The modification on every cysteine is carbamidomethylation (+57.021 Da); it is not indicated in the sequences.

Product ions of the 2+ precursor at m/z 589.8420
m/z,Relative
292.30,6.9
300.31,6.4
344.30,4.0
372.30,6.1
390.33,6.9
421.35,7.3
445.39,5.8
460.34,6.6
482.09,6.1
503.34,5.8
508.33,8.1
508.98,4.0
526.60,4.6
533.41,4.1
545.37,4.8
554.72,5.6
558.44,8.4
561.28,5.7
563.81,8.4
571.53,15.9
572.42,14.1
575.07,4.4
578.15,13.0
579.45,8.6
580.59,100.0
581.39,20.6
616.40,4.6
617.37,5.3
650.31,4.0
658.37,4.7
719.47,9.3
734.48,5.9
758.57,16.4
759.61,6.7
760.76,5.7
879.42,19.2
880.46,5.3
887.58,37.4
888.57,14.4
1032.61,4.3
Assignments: y(5) (445.39), y(6) +L (558.44), y(8) +SL (758.57), y(9) +E (887.58), b(2) +YK (292.30), b(3) +E (421.35), b(4) +S (508.33), b(6) +LL (734.48), b(10) (1032.61), precursor-H2O++ (580.59), y(8) M+1 (759.61), y(9) M+1 (888.57)
Potential peptides:
  YKESLLGGAIK (confidence 99%)
Calculated monoisotopic mass: 1177.6707 Da; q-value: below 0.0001

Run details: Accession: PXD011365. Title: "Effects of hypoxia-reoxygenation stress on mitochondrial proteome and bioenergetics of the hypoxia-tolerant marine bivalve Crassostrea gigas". Organism: Magallana gigas. Recorded for this sample: material: gill mitochondria; extract: phosphoprotein-enriched mitochondrial proteins. The enzyme used for digestion was trypsin. The fragment scans are low resolution (about ±0.5 m/z).